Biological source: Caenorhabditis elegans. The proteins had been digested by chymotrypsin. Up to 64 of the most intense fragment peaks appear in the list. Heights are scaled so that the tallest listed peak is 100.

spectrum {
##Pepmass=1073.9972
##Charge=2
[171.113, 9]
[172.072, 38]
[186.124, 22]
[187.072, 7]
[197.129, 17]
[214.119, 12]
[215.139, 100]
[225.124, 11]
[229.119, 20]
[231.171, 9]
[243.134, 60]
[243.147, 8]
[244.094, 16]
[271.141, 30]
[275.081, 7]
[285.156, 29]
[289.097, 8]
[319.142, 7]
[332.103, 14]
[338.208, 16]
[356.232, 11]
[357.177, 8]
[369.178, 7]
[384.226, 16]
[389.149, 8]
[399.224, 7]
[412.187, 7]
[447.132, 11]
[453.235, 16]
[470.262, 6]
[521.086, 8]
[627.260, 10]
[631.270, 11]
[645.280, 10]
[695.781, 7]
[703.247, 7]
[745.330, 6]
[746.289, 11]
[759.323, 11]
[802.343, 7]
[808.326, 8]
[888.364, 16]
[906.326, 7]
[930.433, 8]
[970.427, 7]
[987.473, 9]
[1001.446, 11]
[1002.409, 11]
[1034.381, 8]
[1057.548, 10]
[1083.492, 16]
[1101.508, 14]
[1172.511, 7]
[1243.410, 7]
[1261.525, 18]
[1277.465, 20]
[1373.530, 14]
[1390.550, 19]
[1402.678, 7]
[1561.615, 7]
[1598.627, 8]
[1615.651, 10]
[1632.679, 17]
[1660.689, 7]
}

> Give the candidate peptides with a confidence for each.
EIIDC(cam)NGKGNC(cam)QGGEIGNVL - secure

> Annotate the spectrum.
215.139 a2; 243.134 b2; 271.141 int GNV; 285.156 int IGN; 1261.525 b11; 1632.679 b15; 384.226 y4-H2O; 244.094 int GGE; 1083.492 b10-H2O; 453.235 b4-H2O; 338.208 b3-H2O; 332.103 int C(cam)NG; 1101.508 b10; 631.270 b5; 225.124 b2-H2O; 447.132 int DC(cam)NG; 1615.651 b15-NH3; 231.171 y2; 987.473 b9; 357.177 int GGEI; 808.326 b15-NH3++; 930.433 b8; 389.149 int IDC(cam); 243.147 int GKG; 1402.678 y14; 970.427 b9-NH3; 802.343 b7; 745.330 b6

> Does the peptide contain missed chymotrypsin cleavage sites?
No.